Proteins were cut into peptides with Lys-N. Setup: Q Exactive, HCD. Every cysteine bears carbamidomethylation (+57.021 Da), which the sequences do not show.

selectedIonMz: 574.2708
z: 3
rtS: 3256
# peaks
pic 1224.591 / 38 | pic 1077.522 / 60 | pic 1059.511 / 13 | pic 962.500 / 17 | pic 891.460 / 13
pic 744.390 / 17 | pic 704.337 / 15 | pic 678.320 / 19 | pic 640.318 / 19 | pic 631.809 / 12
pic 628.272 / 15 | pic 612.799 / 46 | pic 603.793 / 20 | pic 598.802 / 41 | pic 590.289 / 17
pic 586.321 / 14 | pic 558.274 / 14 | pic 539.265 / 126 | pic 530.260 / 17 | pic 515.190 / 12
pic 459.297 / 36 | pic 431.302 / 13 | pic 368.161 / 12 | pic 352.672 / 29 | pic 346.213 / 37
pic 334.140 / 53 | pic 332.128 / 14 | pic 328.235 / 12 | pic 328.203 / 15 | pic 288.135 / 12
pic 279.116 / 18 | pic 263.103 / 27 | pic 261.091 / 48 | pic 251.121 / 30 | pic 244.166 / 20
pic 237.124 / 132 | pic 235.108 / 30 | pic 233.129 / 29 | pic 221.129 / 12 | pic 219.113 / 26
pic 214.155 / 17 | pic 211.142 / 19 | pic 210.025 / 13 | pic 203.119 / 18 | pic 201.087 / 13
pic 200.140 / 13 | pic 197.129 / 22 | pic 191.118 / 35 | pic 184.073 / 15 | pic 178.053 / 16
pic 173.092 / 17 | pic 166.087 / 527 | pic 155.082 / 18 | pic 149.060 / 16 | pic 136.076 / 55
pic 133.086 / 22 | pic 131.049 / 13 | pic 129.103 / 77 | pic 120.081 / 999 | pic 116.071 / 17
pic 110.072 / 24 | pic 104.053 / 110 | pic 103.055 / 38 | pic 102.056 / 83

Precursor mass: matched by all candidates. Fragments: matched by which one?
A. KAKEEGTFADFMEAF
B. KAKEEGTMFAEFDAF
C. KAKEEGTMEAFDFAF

(A)
Looking at matched b and y ions, we get 13 for A, 7 for B and 6 for C.

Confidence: 99%
Peak assignments: 120.08 Imm-F; 166.09 y1; 237.12 y2; 539.27 b10^2; 104.05 Imm-M; 102.06 Imm-E; 1077.52 b10; 334.14 int. FAD; 261.09 int. ME; 612.80 b11^2; 1224.59 b11; 251.12 int. FM-CO; 235.11 int. DF-CO; 263.10 int. DF; 219.11 y2-H2O; 603.79 b11-H2O^2; 678.32 b12^2; 279.12 int. FM; 173.09 int. EA-CO; 744.39 b7; 530.26 b10-H2O^2; 962.50 b9; 332.13 int. MEA; 586.32 b5; 200.14 b2; 1059.51 b10-H2O; 891.46 b8; 201.09 int. EA; 328.24 b3